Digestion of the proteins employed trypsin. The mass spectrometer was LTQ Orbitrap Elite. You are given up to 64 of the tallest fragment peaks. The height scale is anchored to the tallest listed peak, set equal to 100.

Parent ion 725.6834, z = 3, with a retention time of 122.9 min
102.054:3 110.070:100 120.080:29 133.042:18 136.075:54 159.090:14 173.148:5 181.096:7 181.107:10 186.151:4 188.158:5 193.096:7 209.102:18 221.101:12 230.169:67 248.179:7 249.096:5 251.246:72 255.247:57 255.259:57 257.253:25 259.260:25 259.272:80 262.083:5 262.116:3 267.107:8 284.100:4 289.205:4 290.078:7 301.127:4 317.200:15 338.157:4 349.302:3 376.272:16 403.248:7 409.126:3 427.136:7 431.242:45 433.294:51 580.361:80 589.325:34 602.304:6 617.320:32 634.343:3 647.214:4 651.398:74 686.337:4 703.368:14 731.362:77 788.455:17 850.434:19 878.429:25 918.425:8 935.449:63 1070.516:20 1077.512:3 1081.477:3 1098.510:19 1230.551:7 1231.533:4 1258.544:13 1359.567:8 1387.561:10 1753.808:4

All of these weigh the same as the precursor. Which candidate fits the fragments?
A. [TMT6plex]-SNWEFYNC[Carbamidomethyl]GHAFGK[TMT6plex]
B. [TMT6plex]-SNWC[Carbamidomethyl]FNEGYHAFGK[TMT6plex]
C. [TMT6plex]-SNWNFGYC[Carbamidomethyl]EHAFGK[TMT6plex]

It is C, [TMT6plex]-SNWNFGYC[Carbamidomethyl]EHAFGK[TMT6plex]. In terms of matched b and y ions, the counts are 8 for A, 8 for B and 13 for C.

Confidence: secure
Ions assigned: 102.054 is imm E | 110.070 is imm H | 120.080 is imm F | 133.042 is imm C(cam) | 136.075 is imm Y | 159.090 is imm W | 181.107 is int HA-CO | 209.102 is int HA | 230.169 is cleaved tag | 249.096 is int EH-H2O | 262.083 is int C[Carbamidomethyl]E-CO | 262.116 is int NF | 267.107 is int EH | 289.205 is a1+ | 290.078 is int C[Carbamidomethyl]E | 301.127 is int NW | 317.200 is b1+ | 376.272 is y1+ | 403.248 is a2+ | 409.126 is int C[Carbamidomethyl]EH-H2O | 427.136 is int C[Carbamidomethyl]EH | 431.242 is b2+ | 433.294 is y2+ | 580.361 is y3+ | 589.325 is a3+ | 617.320 is b3+ | 651.398 is y4+ | 703.368 is a4+ | 731.362 is b4+ | 788.455 is y5+ | 850.434 is a5+ | 878.429 is b5+ | 918.425 is b6-NH3+ | 935.449 is b6+ | 1070.516 is a7+ | 1081.477 is b7-NH3+ | 1098.510 is b7+ | 1230.551 is a8+ | 1258.544 is b8+